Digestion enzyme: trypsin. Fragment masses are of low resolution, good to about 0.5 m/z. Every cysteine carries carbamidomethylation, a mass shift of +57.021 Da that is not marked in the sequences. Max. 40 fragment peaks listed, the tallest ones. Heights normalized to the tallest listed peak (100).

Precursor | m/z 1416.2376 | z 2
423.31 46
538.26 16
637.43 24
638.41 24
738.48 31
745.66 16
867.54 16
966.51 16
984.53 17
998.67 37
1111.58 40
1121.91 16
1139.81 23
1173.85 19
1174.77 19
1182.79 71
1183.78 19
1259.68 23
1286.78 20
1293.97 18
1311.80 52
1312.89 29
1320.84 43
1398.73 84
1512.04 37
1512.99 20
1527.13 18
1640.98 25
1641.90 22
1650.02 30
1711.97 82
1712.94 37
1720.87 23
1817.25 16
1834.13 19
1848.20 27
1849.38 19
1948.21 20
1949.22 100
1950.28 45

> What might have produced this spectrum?
* EIANQVLDTK[Label:13C(6)15N(2)]AETVEALMETTLPNGK[Label:13C(6)15N(2)], firm

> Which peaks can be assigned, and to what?
- 423.31: y4
- 538.26: b5-H2O
- 637.43: y6 or b6-H2O
- 738.48: y7
- 867.54: y8
- 966.51: b9-H2O
- 984.53: b9
- 998.67: y9
- 1111.58: y10
- 1173.85: b11-H2O
- 1174.77: b11-NH3
- 1182.79: y11
- 1183.78: y11 13C
- 1259.68: y23++
- 1311.80: y12
- 1312.89: y12 13C
- 1320.84: b12
- 1512.04: y14
- 1512.99: y14 13C
- 1640.98: y15
- 1641.90: y15 13C
- 1650.02: b15
- 1711.97: y16
- 1712.94: y16 13C
- 1720.87: b16
- 1817.25: b17-NH3
- 1834.13: b17
- 1848.20: y17
- 1849.38: y17 13C
- 1948.21: b18-NH3
- 1949.22: y18
- 1950.28: y18 13C

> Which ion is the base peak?
The identity of the m/z 1949.22 peak is y18: the last 18 residues (TKAETVEALMETTLPNGK), charge 1+.

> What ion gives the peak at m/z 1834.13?
It is b17 at m/z 1834.13: the first 17 residues (EIANQVLDTKAETVEAL), charge 1+.